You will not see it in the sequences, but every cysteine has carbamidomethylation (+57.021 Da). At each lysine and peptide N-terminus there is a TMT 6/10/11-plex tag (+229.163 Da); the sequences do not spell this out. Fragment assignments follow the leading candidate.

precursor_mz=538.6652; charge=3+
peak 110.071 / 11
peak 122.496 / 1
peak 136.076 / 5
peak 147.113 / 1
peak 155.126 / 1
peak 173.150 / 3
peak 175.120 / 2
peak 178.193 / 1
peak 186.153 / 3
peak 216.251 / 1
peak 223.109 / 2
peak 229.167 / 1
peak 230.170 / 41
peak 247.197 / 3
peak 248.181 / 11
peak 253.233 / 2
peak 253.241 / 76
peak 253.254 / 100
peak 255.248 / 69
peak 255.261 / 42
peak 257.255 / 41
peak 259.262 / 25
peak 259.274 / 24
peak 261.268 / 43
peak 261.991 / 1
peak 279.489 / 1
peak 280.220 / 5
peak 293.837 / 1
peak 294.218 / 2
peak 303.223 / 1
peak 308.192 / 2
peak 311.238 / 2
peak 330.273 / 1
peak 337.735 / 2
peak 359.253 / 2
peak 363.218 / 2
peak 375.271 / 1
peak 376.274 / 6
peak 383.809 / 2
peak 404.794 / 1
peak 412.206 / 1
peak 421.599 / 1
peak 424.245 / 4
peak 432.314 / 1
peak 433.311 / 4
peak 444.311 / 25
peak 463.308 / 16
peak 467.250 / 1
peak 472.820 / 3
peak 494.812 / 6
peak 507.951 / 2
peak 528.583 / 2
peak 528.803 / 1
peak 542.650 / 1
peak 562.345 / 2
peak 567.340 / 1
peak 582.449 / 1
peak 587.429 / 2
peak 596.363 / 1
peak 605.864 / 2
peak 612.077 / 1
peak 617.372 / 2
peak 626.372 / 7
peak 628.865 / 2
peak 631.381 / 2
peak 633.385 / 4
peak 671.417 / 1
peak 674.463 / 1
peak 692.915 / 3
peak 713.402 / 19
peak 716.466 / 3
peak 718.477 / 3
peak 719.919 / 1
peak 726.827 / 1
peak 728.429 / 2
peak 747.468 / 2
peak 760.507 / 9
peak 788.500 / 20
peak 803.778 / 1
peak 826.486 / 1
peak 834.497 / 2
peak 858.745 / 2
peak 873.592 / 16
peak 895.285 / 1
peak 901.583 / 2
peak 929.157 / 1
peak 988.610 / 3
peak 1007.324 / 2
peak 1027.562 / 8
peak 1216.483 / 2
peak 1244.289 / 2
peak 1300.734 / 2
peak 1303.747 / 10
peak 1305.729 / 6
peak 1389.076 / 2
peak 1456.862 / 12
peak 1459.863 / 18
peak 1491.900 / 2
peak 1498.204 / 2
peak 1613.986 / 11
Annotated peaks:
| m/z | ion |
|---|---|
| 376.274 | y1 +K |
| 463.308 | y2 +S |
| 626.372 | y3 +Y |
| 713.402 | y4 +S |
| 826.486 | y5 +I |
| 1027.562 | y7 +SN |
| 587.429 | b1 +K |
| 294.218 | b1^2 |
| 674.463 | b2 +S |
| 337.735 | b2^2 |
| 788.500 | b3 +N |
| 901.583 | b4 +I |
| 988.610 | b5 +S |
| 494.812 | b5^2 |
| 359.253 | y1-17 |
| 567.340 | b6-18^2 |
| 760.507 | a3 |
| 873.592 | a4 |
| 1613.986 | precursor |
| 136.076 | immonium Y |
| 230.170 | cleaved tag |
Assignment: KSNISYSK
Posterior probability: 90%
Formula: C64[13C]12H127N14[15N]3O20 | Monoisotopic mass: 1612.9757 Da | Bonds covered: 7 of 7 | Precursor neutral mass: 1612.974 Da | Stretches of unproven order: none

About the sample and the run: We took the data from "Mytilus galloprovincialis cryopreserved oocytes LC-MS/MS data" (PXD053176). Origin (species): Mytilus galloprovincialis. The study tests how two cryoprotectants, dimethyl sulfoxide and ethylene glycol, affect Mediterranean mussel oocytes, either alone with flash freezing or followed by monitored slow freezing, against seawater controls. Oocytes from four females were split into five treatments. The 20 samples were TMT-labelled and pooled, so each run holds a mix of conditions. The sample was digested using trypsin. MS used: LTQ Orbitrap Elite.